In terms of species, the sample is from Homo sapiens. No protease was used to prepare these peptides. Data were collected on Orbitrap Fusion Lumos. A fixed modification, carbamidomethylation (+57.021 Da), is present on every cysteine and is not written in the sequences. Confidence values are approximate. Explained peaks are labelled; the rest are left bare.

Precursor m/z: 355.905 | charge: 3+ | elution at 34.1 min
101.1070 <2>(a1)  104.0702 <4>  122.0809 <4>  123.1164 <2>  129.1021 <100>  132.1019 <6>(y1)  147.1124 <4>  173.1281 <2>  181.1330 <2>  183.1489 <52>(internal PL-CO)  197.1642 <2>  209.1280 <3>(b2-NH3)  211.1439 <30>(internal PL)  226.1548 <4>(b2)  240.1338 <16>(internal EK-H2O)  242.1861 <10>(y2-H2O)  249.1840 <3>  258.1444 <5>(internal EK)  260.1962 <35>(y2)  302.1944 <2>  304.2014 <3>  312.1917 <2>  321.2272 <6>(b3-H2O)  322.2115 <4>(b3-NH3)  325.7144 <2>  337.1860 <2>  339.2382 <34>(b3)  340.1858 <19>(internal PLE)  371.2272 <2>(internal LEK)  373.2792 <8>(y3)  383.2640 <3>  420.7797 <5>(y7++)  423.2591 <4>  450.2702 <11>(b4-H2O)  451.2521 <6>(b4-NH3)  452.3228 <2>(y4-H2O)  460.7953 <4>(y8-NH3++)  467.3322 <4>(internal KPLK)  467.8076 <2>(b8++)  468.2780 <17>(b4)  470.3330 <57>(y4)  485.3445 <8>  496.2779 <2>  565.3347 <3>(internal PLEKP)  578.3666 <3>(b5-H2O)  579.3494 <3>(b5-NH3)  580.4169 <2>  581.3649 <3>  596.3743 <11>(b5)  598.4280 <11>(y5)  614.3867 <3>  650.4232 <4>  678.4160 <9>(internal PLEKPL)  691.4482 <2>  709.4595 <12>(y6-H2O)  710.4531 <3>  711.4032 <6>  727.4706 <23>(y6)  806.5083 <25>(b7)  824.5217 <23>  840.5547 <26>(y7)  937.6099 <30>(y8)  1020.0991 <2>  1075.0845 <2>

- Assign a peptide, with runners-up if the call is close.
  KPLEKPLKL
Confidence in the match: very strong, 99%

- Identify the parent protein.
  Bromodomain-containing protein 9 (BRD9, Q9H8M2), residues 22 to 30.

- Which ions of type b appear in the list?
  b2, b3, b4, b5, b7 and b8.